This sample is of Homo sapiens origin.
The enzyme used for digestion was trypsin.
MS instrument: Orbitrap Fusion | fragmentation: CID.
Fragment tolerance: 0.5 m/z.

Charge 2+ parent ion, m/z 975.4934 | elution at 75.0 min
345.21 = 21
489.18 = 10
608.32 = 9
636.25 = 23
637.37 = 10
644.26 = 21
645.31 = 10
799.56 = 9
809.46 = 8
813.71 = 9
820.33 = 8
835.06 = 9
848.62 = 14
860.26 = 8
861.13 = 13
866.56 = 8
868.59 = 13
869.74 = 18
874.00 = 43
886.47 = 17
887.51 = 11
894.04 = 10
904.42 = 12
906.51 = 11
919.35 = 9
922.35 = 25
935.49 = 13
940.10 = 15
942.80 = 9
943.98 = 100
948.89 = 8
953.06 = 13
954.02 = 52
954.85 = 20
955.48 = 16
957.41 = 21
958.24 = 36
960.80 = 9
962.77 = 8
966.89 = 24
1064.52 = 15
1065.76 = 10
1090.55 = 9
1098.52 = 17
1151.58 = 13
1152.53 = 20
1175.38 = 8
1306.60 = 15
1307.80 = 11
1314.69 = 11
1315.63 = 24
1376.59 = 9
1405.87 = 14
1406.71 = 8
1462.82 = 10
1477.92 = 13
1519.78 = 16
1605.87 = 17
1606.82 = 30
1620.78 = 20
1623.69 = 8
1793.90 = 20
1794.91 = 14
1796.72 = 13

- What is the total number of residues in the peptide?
  Length: 15 residues.

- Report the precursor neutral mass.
  The calculation (m/z − 1.00728) × 2 returns 1948.972 Da.

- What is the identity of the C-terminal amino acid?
  R = arginine.

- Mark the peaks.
  345.21 → y2
644.26 → y5
860.26 → y7
1064.52 → y9
1151.58 → y10
1314.69 → y11
489.18 → b3
636.25 → b4
886.47 → b6
1090.55 → b8
1306.60 → b10
1605.87 → b13
608.32 → a4
637.37 → b4 13C
645.31 → y5 13C
887.51 → b6 13C

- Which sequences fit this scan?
  1. [+229.1629]-TTGFYSGFSEVAEK[+42.0106]R (99%)

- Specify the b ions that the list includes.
  b3, b4, b6, b8, b10 and b13.

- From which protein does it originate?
  AT-rich interactive domain-containing protein 4B (ARID4B, Q4LE39), residues 891 to 905.

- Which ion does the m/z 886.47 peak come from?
  Peak m/z 886.47 -> b6: the first 6 residues (TTGFYS), charge 1+.